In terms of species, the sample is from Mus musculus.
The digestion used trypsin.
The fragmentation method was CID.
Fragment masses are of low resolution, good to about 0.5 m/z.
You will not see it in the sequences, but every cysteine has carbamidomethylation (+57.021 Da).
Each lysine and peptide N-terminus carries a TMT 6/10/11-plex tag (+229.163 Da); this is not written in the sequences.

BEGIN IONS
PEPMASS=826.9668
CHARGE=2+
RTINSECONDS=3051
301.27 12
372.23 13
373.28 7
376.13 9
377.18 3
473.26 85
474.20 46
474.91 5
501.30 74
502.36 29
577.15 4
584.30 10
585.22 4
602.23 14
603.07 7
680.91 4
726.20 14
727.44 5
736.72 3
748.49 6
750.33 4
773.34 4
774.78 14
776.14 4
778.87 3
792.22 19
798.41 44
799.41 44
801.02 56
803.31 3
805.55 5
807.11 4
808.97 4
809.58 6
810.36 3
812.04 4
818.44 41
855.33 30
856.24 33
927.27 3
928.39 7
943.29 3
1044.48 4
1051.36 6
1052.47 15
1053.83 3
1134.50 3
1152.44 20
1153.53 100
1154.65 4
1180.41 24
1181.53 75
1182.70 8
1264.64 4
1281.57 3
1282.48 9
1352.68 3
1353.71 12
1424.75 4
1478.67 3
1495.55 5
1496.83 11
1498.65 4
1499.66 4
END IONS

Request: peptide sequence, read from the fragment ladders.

The precursor at m/z 826.9668 with charge 2+ has a neutral mass of 1651.919 Da.

y series, read from the C-terminus, beginning at water plus a proton (19.018):
y1 376.13: +357.11 = K(+229.16)
y3 602.23: +226.10 = possibly E + P, or L/I + L/I
y5 798.41: +196.18 = possibly P + V
y(n) 1152.44: +354.03 = an unassigned stretch
y(n) 1281.57: +129.13 = E
y(n) 1352.68: +71.11 = A
MH+ minus the last y ion: 300.25 = A with the terminal +229.16

b ladder, starting at 1.007 for a proton, read from the N-terminus:
b1 301.27: +300.26 = A with the terminal +229.16
b2 372.23: +70.96 = A
b3 501.30: +129.07 = E
b5 726.20: +224.90 = possibly P + Q
b6 855.33: +129.13 = E
b8 1051.36: +196.03 = possibly P + V
b9 1180.41: +129.05 = E
End of the b ladder to MH+ - H2O: 454.51 = possibly K(+229.16) + P

Between the cleavages of b 1180.41 and y 376.13, by the precursor mass: 97.39 = P

Together the steps give AAE{224.90}E{196.03}EPK, with each open stretch written as its mass.

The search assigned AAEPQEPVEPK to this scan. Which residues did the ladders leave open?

PQ weighs 225.111, for the gap of 224.90.
PV weighs 196.121, for the gap of 196.03.
The whole peptide comes to 1651.919 Da, against 1651.919 measured.

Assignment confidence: confident, 99%
Interpreted peaks: 301.27: b1; 372.23: b2; 376.13: y1; 377.18: y1 13C; 473.26: y2 or a3; 501.30: b3; 502.36: b3 13C; 584.30: y3-H2O; 602.23: y3; 603.07: y3 13C; 726.20: b5; 798.41: y5; 855.33: b6; 1051.36: b8; 1134.50: y8-H2O; 1152.44: y8; 1180.41: b9; 1264.64: y9-NH3; 1281.57: y9; 1352.68: y10